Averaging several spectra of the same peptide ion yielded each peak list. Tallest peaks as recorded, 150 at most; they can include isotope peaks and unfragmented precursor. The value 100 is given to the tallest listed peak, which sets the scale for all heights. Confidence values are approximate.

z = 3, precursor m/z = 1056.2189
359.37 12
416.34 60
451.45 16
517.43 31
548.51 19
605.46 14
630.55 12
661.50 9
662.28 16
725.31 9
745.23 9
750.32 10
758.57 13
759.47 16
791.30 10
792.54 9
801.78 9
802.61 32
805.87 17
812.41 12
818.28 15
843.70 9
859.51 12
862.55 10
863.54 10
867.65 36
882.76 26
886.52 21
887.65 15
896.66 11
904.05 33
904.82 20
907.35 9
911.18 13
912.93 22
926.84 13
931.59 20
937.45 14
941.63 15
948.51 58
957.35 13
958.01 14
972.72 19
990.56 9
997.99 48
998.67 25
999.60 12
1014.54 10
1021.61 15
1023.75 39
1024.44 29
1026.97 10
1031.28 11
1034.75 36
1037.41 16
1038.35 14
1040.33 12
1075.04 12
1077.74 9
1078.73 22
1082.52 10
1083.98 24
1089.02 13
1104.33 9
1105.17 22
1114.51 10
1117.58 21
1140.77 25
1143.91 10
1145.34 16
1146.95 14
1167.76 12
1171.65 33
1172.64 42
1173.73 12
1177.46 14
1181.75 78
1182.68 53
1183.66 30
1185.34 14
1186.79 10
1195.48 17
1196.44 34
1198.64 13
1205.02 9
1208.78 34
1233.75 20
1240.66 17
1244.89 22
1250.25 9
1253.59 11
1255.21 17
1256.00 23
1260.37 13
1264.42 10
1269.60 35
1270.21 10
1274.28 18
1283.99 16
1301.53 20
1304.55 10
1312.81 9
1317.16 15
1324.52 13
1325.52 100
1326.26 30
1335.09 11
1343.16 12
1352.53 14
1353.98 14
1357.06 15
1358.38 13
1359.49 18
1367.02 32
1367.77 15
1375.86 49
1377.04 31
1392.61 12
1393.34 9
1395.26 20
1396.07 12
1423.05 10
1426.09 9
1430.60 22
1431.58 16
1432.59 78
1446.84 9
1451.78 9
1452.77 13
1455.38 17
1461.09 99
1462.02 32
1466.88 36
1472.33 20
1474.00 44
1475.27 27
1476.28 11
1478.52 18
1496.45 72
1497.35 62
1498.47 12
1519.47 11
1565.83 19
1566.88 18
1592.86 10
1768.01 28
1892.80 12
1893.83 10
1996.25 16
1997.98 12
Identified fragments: 359.37 = y3+; 416.34 = y4+; 517.43 = y5+; 630.55 = y6+; 758.57 = y7+; 801.78 = y16++; 904.05 = b15-H2O++; 912.93 = b15++; 931.59 = b6+; 948.51 = b16++; 997.99 = b17++; 1078.73 = b7+; 1140.77 = b20++; 1172.64 = y11+; 1173.73 = y11+ M+1; 1196.44 = b21-H2O++; 1269.60 = b22++; 1325.52 = b23++; 1461.09 = b26++; 1466.88 = b11+; 1565.83 = b12+; 1566.88 = b12+ M+1; 1768.01 = b14+
Match: (+304.21)-AAEEIIFGDSEVTTGAVGDLQ(+0.98)QITGLAR, tentative; or (+304.21)-AAEEIIFGDSEVTTGAVGDLQQ(+0.98)ITGLAR, tentative
Species: Arabidopsis thaliana

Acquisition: Sample: Arabidopsis thaliana. Fragmentation | CID. Fragments were measured at unit resolution, so match them within 0.5 m/z.